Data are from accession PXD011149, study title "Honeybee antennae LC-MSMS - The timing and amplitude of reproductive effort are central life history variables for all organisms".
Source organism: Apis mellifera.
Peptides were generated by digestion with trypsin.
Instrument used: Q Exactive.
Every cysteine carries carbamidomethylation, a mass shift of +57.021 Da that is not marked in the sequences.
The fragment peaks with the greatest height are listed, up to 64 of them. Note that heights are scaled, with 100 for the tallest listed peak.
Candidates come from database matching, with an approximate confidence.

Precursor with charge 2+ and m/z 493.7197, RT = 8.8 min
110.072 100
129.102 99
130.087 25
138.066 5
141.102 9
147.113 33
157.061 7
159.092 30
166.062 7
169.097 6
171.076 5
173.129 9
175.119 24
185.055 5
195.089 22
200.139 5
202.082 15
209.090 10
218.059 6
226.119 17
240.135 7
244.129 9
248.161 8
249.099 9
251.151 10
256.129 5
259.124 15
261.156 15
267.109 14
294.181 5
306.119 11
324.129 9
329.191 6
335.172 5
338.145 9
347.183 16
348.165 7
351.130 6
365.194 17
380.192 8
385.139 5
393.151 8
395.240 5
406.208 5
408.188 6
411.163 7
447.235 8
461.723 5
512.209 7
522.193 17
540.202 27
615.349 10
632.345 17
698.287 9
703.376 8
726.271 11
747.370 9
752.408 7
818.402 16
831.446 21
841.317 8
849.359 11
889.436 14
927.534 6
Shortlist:
  HGESEWNK	99%
Modifications: none; Formula: C42H59N13O15; Theoretical neutral mass: 985.4254 Da; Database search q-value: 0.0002; Protein: Phosphoglycerate mutase (PGAM2, A0A7M7RBA5); Protein positions: 11-18; Neutral mass: 985.425 Da
Fragment annotation: {"147.113": "y1+ +K", "261.156": "y2+ +N", "447.235": "y3+ +W", "849.359": "y7+", "195.089": "b2+ +HG", "324.129": "b3+ +E", "411.163": "b4+ +S", "540.202": "b5+ +E", "726.271": "b6+ +W", "129.102": "y1-H2O+", "130.087": "y1-NH3+", "244.129": "y2-NH3+", "306.119": "b3-H2O+", "393.151": "b4-H2O+", "522.193": "b5-H2O+", "512.209": "a5+", "698.287": "a6+", "110.072": "imm H", "159.092": "imm W"}